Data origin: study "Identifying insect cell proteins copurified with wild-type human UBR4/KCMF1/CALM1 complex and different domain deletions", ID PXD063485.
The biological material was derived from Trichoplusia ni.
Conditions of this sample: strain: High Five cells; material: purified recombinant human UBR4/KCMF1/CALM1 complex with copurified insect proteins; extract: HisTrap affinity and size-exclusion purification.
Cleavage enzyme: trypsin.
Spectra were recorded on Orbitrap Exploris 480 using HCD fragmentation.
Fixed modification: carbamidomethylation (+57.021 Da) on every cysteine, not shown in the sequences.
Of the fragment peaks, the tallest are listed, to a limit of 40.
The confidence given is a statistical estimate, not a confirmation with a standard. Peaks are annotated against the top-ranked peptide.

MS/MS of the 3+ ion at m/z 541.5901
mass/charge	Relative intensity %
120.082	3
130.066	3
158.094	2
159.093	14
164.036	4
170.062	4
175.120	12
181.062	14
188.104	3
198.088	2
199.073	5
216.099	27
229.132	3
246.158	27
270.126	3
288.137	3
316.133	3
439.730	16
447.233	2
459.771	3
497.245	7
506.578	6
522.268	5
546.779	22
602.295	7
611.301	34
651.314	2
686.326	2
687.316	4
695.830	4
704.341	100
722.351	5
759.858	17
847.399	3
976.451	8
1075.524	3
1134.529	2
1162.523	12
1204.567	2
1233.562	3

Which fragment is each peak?
y1 +R at 175.12 | y2 +A at 246.16 | y3++ +E at 188.10 | y4 +F at 522.27 | y5 +E at 651.31 | y6 +A at 722.35 | y7++ +R at 439.73 | y8++ +D at 497.25 | y9++ +V at 546.78 | y10++ +E at 611.30 | y11++ +W at 704.34 | b2 +SQ at 216.10 | y1-NH3 at 158.09 | y2-NH3 at 229.13 | y8-NH3 at 976.45 | y9-NH3 at 1075.52 | y10-NH3 at 1204.57 | y10-H2O++ at 602.30 | y11-NH3++ at 695.83 | y12-NH3++ at 759.86 | b2-H2O at 198.09 | b2-NH3 at 199.07 | int WE-CO at 288.14 | int WE at 316.13 | Imm-F at 120.08 | Imm-W at 159.09

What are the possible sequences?
SQWEVDRAEFEAR
Conf.: secure